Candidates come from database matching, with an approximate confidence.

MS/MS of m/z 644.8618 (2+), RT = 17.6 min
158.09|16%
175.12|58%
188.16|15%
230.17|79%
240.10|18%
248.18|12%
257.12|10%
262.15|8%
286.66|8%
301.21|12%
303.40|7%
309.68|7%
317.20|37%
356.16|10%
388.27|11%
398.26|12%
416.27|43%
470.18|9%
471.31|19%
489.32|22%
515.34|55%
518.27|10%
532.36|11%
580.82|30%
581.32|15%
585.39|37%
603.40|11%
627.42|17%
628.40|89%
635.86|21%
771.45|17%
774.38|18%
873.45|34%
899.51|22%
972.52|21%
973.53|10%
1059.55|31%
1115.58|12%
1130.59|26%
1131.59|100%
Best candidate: [TMT6plex]-SVVQQQQSR
Match confidence: near certain, 99%
Explained intensity: 46%
Neutral mass: 1287.709 Da
Residues the ladder does not order: none
Matched peaks: 158.09 y1-17, 175.12 y1, 230.17 intact tag, 262.15 y2, 317.20 b1, 388.27 a2, 398.26 b2-18, 416.27 b2, 515.34 b3, 518.27 y4, 635.86 prec-18(2+), 771.45 b5, 774.38 y6, 873.45 y7, 899.51 b6, 972.52 y8

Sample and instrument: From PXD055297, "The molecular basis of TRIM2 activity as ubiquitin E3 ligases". The study's record names Homo sapiens and Mus musculus. Conditions of this sample: method: TMT isobaric labelling, high pH reversed-phase fractionation, nanoLC-MS/MS DDA; fraction: fraction 7. Enzyme: trypsin. The fragments were produced by HCD.